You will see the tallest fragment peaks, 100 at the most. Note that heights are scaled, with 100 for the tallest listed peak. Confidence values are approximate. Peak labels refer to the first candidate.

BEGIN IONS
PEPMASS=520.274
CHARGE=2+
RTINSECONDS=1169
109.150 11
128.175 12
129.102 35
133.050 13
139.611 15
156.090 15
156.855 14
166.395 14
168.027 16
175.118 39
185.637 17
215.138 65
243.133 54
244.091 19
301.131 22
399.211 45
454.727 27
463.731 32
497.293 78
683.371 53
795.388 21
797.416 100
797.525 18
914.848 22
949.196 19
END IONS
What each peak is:
797.416 y6
497.293 y4
215.138 a2
243.133 b2
683.371 y5
399.211 y6²⁺
175.118 y1
463.731 y7²⁺
454.727 y7-H2O²⁺
301.131 int(NW)
244.091 int(EN)
Hits:
* LENWGHKR: 99%
PTMs: none | Chemical formula: C46H70N16O12 | Explained intensity: 69% | Backbone bonds with an ion: 5 of 7 | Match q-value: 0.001 | Source protein: Glycosyl transferase family 2 (Fjoh_2516, A5FGX8) | Position in protein: 205-212 | Precursor neutral mass: 1038.533 Da | Order not shown by the fragments: G5-K7

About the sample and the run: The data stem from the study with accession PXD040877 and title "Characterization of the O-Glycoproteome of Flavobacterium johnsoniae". Source species: Flavobacterium johnsoniae UW101. Protease for the digest: trypsin. Measurements were performed with Orbitrap Fusion Lumos as the instrument.